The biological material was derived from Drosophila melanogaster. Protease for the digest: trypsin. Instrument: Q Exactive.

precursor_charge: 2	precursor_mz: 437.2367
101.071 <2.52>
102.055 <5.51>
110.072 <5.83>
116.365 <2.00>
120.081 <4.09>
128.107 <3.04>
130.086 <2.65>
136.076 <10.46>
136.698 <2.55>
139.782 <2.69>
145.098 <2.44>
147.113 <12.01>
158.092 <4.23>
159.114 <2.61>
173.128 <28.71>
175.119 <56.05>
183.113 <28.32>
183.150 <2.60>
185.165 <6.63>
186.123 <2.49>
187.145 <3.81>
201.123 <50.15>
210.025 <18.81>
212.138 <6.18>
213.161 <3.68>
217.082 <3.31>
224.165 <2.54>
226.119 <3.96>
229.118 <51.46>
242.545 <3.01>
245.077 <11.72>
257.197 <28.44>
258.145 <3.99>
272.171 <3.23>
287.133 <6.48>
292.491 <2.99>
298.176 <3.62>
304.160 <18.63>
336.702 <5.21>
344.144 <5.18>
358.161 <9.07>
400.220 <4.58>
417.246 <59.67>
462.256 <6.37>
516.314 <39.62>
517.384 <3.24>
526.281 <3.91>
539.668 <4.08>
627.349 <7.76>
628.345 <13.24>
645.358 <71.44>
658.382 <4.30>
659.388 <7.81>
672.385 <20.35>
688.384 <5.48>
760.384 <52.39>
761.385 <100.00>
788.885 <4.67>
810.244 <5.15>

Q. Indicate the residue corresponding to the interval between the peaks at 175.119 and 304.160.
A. The spacing comes out at 129.041. That corresponds to glutamate (E), residue mass 129.043.

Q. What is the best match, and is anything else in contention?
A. LDEVIER
Conf.: 0.99
Lower-ranked matches: n/a

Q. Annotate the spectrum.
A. 102.055 (immonium E) | 158.092 (y1-NH3) | 175.119 (y1) | 185.165 (int VI-CO) | 201.123 (a2) | 213.161 (int VI) | 217.082 (int DE-CO) | 229.118 (b2) | 245.077 (int DE) | 287.133 (y2-NH3) | 304.160 (y2) | 344.144 (int DEV) | 358.161 (b3) | 400.220 (y3-NH3) | 417.246 (y3) | 516.314 (y4) | 627.349 (y5-H2O) | 645.358 (y5) | 760.384 (y6)

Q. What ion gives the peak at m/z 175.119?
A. At m/z 175.119 the ion is y1, which denotes the last residue (R), charge 1+.

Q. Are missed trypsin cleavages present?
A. Missed cleavages: none.